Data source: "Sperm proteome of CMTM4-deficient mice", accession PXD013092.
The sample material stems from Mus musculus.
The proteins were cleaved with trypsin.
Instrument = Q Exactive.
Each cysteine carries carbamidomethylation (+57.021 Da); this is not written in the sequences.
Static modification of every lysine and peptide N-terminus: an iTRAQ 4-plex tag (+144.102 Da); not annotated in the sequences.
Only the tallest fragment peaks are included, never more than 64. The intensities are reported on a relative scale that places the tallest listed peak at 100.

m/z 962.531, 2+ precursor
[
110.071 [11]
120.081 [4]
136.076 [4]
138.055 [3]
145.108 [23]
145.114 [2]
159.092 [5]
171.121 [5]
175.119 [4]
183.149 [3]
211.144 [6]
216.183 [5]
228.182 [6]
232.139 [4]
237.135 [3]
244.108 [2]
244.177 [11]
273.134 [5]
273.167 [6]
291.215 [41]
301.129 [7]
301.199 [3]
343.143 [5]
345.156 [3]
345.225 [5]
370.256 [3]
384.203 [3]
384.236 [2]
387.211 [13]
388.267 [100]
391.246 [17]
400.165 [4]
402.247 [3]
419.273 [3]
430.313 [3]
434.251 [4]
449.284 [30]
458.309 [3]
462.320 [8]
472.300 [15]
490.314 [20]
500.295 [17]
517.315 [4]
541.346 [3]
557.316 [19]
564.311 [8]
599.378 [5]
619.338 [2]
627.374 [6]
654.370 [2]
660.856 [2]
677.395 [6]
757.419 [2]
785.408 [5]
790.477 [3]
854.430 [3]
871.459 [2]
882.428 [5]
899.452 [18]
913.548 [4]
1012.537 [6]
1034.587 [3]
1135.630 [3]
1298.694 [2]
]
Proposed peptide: VFVHYTGWLLDGTK (prob. 99%)
Modifications: only the fixed ones
Elemental formula: C87[13C]6H138N20[15N]2O22
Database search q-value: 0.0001
Protein match: Peptidyl-prolyl cis-trans isomerase FKBP4 (Fkbp4, P30416)
Protein positions: 53-66
Precursor neutral mass: 1923.047 Da
Ion assignments:
[
110.071 [11] [H immonium]
120.081 [4] [F immonium]
136.076 [4] [Y immonium]
138.055 [3] [?]
145.108 [23] [intact tag]
145.114 [2] [?]
159.092 [5] [W immonium]
171.121 [5] [?]
175.119 [4] [?]
183.149 [3] [?]
211.144 [6] [?]
216.183 [5] [a1+]
228.182 [6] [?]
232.139 [4] [?]
237.135 [3] [?]
244.108 [2] [?]
244.177 [11] [b1+]
273.134 [5] [?]
273.167 [6] [?]
291.215 [41] [y1+]
301.129 [7] [?]
301.199 [3] [?]
343.143 [5] [?]
345.156 [3] [internal TGW]
345.225 [5] [?]
370.256 [3] [?]
384.203 [3] [internal FVH]
384.236 [2] [?]
387.211 [13] [?]
388.267 [100] [?]
391.246 [17] [b2+]
400.165 [4] [?]
402.247 [3] [?]
419.273 [3] [?]
430.313 [3] [?]
434.251 [4] [?]
449.284 [30] [y3+]
458.309 [3] [?]
462.320 [8] [a3+]
472.300 [15] [b3-H2O+]
490.314 [20] [b3+]
500.295 [17] [?]
517.315 [4] [?]
541.346 [3] [?]
557.316 [19] [?]
564.311 [8] [y4+]
599.378 [5] [a4+]
619.338 [2] [?]
627.374 [6] [b4+]
654.370 [2] [?]
660.856 [2] [?]
677.395 [6] [y5+]
757.419 [2] [?]
785.408 [5] [?]
790.477 [3] [y6+]
854.430 [3] [?]
871.459 [2] [?]
882.428 [5] [?]
899.452 [18] [?]
913.548 [4] [?]
1012.537 [6] [?]
1034.587 [3] [?]
1135.630 [3] [?]
1298.694 [2] [?]
]